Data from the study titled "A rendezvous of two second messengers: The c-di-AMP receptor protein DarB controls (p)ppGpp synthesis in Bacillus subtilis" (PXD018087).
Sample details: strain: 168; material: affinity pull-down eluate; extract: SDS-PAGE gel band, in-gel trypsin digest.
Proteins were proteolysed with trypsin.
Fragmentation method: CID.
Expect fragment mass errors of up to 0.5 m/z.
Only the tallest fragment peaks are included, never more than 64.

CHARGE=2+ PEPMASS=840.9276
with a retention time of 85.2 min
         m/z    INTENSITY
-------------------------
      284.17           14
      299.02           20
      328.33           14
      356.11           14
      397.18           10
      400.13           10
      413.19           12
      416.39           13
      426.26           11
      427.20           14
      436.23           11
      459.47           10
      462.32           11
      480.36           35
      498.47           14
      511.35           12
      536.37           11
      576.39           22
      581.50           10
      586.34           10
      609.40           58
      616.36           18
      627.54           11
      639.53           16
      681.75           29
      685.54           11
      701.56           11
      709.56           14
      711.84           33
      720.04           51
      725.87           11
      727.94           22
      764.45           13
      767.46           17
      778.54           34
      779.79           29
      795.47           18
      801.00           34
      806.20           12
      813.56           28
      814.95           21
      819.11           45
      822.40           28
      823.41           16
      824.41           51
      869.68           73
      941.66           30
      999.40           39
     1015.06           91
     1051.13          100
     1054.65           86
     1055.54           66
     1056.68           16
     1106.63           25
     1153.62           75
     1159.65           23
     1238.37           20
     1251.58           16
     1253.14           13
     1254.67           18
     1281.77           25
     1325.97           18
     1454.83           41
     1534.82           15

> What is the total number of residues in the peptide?
It has 15 residues.

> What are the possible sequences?
LLEATVGQFM[+15.9949]IEADK (0.99)

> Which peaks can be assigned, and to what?
y4 (462.32); y7 (869.68); y9 (1054.65); y10 (1153.62); y11 (1254.67); y13 (1454.83); y13 2+ (727.94); b6 (627.54); b10 (1106.63); b14 (1534.82); b6-H2O (609.40); b8-NH3 (795.47); b9-H2O (941.66); a3 (328.33); y9 13C (1055.54)

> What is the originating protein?
Cyclic di-AMP receptor B (darB, O31698), residues 9 to 23.

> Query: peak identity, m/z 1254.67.
mz=1254.67; ion=y11; description=the last 11 residues (TVGQFMIEADK), charge 1+